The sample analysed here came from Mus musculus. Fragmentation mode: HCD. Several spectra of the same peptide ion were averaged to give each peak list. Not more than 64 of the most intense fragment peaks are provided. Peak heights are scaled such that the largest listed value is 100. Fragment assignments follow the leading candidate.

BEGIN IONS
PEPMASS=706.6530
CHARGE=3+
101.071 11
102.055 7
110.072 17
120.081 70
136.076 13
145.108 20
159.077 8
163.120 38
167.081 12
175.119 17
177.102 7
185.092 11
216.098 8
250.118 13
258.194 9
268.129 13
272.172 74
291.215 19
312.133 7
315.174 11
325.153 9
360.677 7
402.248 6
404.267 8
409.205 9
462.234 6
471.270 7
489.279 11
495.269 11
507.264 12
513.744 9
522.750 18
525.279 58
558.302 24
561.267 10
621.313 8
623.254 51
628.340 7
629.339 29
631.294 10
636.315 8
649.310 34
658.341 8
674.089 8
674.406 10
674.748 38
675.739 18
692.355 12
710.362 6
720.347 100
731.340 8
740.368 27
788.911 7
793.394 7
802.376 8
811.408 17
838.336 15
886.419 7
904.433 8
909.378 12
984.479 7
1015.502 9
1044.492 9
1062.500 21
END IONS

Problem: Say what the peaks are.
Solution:
175.12  y1
272.17  y2
623.25  y5
312.13  y5^2
909.38  y8
258.19  b1
402.25  b3
489.28  b4
649.31  b5
720.35  b6
904.43  b8
1062.50  b10
525.28  y5-H3PO4
740.37  y7-H3PO4
811.41  y8-H3PO4
1015.50  y10-H3PO4
471.27  b4-H2O
631.29  b5-H2O
886.42  b8-H2O
1044.49  b10-H2O
621.31  a5
692.36  a6
159.08  int TG
167.08  int PS-H2O
185.09  int PS
216.10  int SQ
561.27  int PSTGFA
101.07  Imm-Q
120.08  Imm-F
145.11  whole tag

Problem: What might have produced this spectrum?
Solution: (itraq4)-LSGSC(cam)APSTGFASQPSS(ph)PR 95%

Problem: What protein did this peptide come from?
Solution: DNA helicase B (Helb, Q6NVF4), residues 930 to 948.

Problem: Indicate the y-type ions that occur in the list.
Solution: y1, y2, y5 and y8.

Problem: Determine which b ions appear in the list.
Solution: b1, b3, b4, b5, b6, b8 and b10.